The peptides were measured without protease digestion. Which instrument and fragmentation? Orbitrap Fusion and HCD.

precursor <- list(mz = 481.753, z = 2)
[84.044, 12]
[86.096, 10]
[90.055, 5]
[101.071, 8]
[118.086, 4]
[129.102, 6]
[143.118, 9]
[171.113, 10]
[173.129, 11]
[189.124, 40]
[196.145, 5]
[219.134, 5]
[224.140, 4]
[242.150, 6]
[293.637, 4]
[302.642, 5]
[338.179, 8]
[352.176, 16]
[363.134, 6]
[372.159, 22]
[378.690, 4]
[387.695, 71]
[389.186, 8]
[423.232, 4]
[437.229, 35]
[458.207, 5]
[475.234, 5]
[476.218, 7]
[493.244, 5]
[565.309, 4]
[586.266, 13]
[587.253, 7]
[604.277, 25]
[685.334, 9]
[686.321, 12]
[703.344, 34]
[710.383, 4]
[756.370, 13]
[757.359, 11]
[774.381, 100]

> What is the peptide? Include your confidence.
QLM(ox)SQVAVA 99%

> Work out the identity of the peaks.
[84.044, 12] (Imm-Q-NH3)
[86.096, 10] (Imm-L/I)
[90.055, 5] (y1)
[101.071, 8] (a1)
[118.086, 4] (unknown)
[129.102, 6] (unknown)
[143.118, 9] (unknown)
[171.113, 10] (y2-H2O)
[173.129, 11] (unknown)
[189.124, 40] (y2)
[196.145, 5] (unknown)
[219.134, 5] (unknown)
[224.140, 4] (b2-H2O)
[242.150, 6] (b2)
[293.637, 4] (unknown)
[302.642, 5] (unknown)
[338.179, 8] (unknown)
[352.176, 16] (unknown)
[363.134, 6] (internal M(ox)SQ)
[372.159, 22] (b3-NH3)
[378.690, 4] (unknown)
[387.695, 71] (unknown)
[389.186, 8] (b3)
[423.232, 4] (unknown)
[437.229, 35] (unknown)
[458.207, 5] (b4-H2O)
[475.234, 5] (unknown)
[476.218, 7] (b4)
[493.244, 5] (unknown)
[565.309, 4] (unknown)
[586.266, 13] (b5-H2O)
[587.253, 7] (b5-NH3)
[604.277, 25] (b5)
[685.334, 9] (b6-H2O)
[686.321, 12] (b6-NH3)
[703.344, 34] (b6)
[710.383, 4] (b7-CH4SO)
[756.370, 13] (b7-H2O)
[757.359, 11] (b7-NH3)
[774.381, 100] (b7)